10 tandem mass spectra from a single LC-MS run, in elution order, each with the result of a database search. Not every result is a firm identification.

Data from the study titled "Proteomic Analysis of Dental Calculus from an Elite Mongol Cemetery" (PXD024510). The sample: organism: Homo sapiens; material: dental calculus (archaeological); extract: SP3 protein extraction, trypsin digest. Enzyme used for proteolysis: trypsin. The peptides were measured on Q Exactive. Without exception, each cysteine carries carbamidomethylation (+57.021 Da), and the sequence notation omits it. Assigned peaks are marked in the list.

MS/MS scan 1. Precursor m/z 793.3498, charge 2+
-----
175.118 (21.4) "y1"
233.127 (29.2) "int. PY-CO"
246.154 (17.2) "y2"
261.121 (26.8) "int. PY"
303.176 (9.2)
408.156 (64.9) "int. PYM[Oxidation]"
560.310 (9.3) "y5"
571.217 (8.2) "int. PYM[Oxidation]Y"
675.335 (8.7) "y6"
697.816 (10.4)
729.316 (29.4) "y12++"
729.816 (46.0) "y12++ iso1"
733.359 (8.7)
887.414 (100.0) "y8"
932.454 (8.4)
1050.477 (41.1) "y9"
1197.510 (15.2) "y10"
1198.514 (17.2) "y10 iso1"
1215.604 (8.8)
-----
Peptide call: GAPYM[Oxidation]YPDN[Deamidated]SLNAR
How sure: high
Competing matches: GAPYM[Oxidation]YPDNSLN[Deamidated]AR - very low
Bond coverage: 8 of 13; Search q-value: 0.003

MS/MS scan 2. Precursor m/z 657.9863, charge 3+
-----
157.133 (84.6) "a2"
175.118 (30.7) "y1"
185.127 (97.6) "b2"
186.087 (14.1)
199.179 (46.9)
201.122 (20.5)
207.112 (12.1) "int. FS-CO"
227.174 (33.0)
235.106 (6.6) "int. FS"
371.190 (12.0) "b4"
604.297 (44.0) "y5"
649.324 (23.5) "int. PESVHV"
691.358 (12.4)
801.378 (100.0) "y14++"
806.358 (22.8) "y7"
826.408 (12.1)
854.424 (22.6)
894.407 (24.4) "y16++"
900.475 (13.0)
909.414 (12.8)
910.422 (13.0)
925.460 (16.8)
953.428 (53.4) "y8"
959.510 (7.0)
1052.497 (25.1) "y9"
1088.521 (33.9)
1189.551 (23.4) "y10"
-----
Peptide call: LAADPESVHVFSN[Deamidated]ATQER
How sure: high
Competing matches: none
Bond coverage: 8 of 17; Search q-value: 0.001

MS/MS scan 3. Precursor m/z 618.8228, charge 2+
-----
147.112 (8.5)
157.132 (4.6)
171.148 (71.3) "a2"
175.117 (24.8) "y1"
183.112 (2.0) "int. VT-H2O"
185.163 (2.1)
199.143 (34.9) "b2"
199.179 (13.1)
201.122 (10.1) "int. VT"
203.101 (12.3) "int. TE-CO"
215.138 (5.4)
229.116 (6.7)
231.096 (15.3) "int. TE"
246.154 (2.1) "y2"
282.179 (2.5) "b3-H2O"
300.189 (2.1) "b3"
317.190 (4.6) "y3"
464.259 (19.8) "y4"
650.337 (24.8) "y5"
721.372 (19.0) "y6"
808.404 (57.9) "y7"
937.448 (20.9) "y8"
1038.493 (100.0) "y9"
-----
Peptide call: VVTESAWFAAR
How sure: very high
Competing matches: none
Bond coverage: 9 of 10

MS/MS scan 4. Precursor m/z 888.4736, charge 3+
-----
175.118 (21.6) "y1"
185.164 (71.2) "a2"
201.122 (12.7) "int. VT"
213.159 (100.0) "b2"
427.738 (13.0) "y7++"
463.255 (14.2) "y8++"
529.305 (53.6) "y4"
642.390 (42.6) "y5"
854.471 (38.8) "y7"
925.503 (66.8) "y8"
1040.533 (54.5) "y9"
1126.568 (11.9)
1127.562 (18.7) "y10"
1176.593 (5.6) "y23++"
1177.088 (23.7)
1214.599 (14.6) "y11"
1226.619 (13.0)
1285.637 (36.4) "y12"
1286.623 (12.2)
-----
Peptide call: VLVTGNPANTNALIASSN[Deamidated]APDIPKER
How sure: high
Competing matches: none
Bond coverage: 11 of 25; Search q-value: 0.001

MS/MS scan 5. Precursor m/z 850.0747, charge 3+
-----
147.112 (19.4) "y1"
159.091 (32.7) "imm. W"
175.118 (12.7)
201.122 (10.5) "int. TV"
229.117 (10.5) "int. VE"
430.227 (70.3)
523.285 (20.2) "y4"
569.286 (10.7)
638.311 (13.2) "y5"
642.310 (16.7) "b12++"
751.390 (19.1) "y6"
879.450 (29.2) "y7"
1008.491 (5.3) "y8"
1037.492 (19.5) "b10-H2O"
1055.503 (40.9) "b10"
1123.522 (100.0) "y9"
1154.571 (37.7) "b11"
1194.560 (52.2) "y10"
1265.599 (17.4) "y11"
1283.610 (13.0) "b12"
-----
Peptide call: GMWGPRPTATVEAAN[Deamidated]EQLDNYVK
How sure: very high
Competing matches: none
Bond coverage: 11 of 22; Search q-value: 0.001

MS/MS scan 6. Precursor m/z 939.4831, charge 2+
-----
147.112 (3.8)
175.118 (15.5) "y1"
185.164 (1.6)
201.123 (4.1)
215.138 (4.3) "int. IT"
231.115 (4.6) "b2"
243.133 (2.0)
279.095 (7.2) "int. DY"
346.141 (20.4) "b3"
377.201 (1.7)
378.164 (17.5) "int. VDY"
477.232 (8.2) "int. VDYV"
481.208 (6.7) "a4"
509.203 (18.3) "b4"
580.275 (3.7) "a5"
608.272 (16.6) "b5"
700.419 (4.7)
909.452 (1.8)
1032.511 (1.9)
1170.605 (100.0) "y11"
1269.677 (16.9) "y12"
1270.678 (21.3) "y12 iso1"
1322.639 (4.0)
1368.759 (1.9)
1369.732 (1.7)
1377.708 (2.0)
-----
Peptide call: MVDYVVPAGVQITEAER as its M+1 isotope
How sure: high
Competing matches: none
Bond coverage: 6 of 16; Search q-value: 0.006

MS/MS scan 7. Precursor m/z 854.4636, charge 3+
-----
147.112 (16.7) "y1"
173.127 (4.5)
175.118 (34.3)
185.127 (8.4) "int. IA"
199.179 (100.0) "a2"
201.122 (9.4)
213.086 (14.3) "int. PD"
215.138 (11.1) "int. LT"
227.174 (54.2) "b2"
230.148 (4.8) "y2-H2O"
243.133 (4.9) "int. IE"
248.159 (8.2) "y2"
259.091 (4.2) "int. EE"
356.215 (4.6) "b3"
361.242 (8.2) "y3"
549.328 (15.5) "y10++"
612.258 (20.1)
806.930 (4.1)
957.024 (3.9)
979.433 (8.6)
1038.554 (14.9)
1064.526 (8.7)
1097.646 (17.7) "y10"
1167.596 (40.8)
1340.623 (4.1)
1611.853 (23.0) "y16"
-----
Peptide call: IIEEYATKPGDTGSPDVQIALLTK as its M+2 isotope
How sure: low
Competing matches: IIEEYAKTPGDTGSPDVQIALLTK as its M+2 isotope - very low

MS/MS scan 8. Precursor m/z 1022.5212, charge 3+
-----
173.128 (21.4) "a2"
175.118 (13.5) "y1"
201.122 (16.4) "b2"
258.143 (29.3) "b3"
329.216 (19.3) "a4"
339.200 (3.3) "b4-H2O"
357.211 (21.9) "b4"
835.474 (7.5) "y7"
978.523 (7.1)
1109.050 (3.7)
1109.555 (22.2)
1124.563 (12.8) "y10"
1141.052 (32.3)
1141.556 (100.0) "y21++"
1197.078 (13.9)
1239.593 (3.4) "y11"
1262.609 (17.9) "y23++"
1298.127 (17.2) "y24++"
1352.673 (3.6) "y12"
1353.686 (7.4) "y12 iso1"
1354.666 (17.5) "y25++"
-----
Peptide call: TVGVIANQPN[Deamidated]VM[Oxidation]SGVLDIDSSDKGSQFIR as its M+1 isotope
How sure: very low
Competing matches: TVGVIAN[Deamidated]QPNVM[Oxidation]SGVLDIDSSDKGSQFIR as its M+1 isotope - very low; TVGVIANQPNVM[Oxidation]SGVLDIDSSDKGSQFIR as its M+2 isotope - very low; TVGVIANQP[Oxidation]NVMSGVLDIDSSDKGSQFIR as its M+2 isotope - very low

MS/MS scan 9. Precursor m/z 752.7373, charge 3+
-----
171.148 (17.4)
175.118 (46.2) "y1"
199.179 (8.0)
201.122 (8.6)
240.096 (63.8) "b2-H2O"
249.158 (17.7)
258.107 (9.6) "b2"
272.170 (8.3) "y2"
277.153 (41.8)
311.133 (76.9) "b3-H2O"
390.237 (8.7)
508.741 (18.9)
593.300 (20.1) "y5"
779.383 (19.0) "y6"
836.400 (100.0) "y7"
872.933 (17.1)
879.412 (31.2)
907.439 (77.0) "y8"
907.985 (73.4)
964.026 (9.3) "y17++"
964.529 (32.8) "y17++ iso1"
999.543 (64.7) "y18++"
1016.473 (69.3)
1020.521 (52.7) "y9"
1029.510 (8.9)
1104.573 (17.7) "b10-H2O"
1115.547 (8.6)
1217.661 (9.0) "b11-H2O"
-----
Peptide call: EQALAERPQVIIAGWSAYPR as its M+1 isotope
How sure: high
Competing matches: none
Bond coverage: 9 of 19; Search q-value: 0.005

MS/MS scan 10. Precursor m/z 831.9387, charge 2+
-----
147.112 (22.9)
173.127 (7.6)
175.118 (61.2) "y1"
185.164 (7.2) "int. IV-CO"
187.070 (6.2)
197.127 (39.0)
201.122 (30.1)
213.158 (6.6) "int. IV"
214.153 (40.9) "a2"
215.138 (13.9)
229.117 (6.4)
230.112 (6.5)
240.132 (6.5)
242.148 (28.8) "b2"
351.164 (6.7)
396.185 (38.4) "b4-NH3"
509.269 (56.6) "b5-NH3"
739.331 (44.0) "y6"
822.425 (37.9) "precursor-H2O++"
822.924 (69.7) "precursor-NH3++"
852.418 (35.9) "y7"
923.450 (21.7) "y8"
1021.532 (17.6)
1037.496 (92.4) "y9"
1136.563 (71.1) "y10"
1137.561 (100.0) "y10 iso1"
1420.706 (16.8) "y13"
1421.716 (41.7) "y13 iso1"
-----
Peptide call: QLGNIVNALAENYSR as its M+1 isotope
How sure: very high
Competing matches: none
Bond coverage: 7 of 14; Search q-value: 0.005